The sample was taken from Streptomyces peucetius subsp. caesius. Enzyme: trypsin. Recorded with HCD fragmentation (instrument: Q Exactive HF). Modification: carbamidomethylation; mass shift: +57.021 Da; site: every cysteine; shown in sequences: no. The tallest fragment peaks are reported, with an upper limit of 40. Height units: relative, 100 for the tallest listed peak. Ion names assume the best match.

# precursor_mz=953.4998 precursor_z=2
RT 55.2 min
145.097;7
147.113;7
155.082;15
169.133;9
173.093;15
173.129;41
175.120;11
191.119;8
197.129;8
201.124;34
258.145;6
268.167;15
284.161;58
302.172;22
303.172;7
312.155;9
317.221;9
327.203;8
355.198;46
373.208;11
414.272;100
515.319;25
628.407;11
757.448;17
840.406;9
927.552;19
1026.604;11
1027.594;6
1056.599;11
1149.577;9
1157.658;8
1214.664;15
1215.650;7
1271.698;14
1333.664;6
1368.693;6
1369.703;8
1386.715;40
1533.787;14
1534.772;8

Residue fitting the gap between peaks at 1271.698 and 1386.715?
Difference 115.017, in line with asparagine (N) with deamidation (residue mass 115.027).

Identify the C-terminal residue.
That is lysine (K).

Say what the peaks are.
147.113 -> y1 | 317.221 -> y3 | 414.272 -> y4 | 515.319 -> y5 | 628.407 -> y6 | 757.448 -> y7 | 927.552 -> y9 | 1056.599 -> y10 | 1157.658 -> y11 | 1214.664 -> y12 | 1271.698 -> y13 | 1386.715 -> y14 | 1533.787 -> y15 | 201.124 -> b2 | 302.172 -> b3 | 373.208 -> b4 | 1368.693 -> y14-H2O | 1369.703 -> y14-NH3 | 284.161 -> b3-H2O | 355.198 -> b4-H2O | 173.129 -> a2 | 145.097 -> int TA-CO | 155.082 -> int PG | 173.093 -> int TA | 268.167 -> int PGL

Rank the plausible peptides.
SLTAFN[Deamidated]GGTEGIELTPGLK
How sure: confident

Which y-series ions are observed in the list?
y1, y3, y4, y5, y6, y7, y9, y10, y11, y12, y13, y14 and y15.

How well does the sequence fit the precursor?
Compared with the calculated m/z (953.4938), the error amounts to +6.3 ppm.

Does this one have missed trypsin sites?
None.